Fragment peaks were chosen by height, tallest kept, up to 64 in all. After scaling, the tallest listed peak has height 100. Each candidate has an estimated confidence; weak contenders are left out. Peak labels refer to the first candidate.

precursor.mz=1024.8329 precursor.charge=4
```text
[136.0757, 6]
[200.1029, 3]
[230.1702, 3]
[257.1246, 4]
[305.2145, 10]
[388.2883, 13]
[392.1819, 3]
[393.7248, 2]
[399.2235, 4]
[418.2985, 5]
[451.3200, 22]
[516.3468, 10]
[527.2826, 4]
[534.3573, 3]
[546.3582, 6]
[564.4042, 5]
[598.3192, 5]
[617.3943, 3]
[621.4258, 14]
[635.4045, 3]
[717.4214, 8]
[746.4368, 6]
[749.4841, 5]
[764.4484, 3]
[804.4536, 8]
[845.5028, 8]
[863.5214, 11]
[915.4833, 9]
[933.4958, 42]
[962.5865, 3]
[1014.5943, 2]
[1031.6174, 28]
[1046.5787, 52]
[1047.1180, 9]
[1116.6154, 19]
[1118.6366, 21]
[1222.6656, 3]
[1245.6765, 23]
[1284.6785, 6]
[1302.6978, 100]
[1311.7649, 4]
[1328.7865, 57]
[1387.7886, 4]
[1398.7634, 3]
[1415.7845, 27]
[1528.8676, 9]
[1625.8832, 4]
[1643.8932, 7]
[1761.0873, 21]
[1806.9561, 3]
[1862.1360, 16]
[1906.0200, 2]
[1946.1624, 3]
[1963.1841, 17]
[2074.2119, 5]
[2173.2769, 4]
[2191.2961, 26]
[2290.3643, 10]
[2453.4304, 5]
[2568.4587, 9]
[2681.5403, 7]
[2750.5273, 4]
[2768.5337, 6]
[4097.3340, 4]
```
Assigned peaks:
451.3200 y1
564.4042 y2
621.4258 y3
749.4841 y4
863.5214 y5
1031.6174 y7
1328.7865 y10
1761.0873 y11
1862.1360 y12
1963.1841 y13
2191.2961 y15
2290.3643 y16
2453.4304 y17
2568.4587 y18
2681.5403 y19
418.2985 b1
546.3582 b2
717.4214 b4
804.4536 b5
933.4958 b6
1046.5787 b7
1245.6765 b9
1302.6978 b10
1415.7845 b11
1528.8676 b12
1643.8932 b13
1806.9561 b14
1906.0200 b15
2768.5337 b20
1014.5943 y7-NH3
1311.7649 y10-NH3
1946.1624 y13-NH3
2074.2119 y14-H2O
2173.2769 y15-H2O
915.4833 b6-H2O
1284.6785 b10-H2O
1398.7634 b11-NH3
1625.8832 b13-H2O
2750.5273 b20-H2O
1387.7886 a11
200.1029 internal AQ
257.1246 internal AQG
392.1819 internal LDY
399.2235 internal GILD
516.3468 internal TK(+304.21)-H2O
534.3573 internal TK(+304.21)
617.3943 internal TTK(+304.21)-H2O
635.4045 internal TTK(+304.21)
764.4484 internal ETTK(+304.21)
136.0757 Imm-Y
305.2145 whole tag
Leading candidate: (+304.21)-LQGNSEIAQGILDYVVETTK(+304.21)PISPANQGIK(+304.21) [99%]
Modifications: a TMTpro tag on the N-terminus, a TMTpro tag on K20 and a TMTpro tag on K30; Formula: C164[13C]21H306N40[15N]6O56; Calculated mass: 4095.3037 Da; Precursor error: -0.3 ppm; Explained intensity: 87%; Bonds covered: 23 of 29; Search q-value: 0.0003; Organism: Rattus norvegicus; Neutral mass: 4095.302 Da; Order taken from the database: G3-N4, A8-Q9, V16-E17, P21-S23, P24-A25

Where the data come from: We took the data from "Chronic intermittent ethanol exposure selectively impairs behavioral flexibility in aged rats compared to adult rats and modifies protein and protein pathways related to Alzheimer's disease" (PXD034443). Sample from Rattus norvegicus. Sample details: material: hippocampus; time: aged (70 weeks old at start); tmt mix: ethanol gavage and water gavage rats; fraction: 13. The peptides come from proteins digested with trypsin. MS used: Q Exactive HF.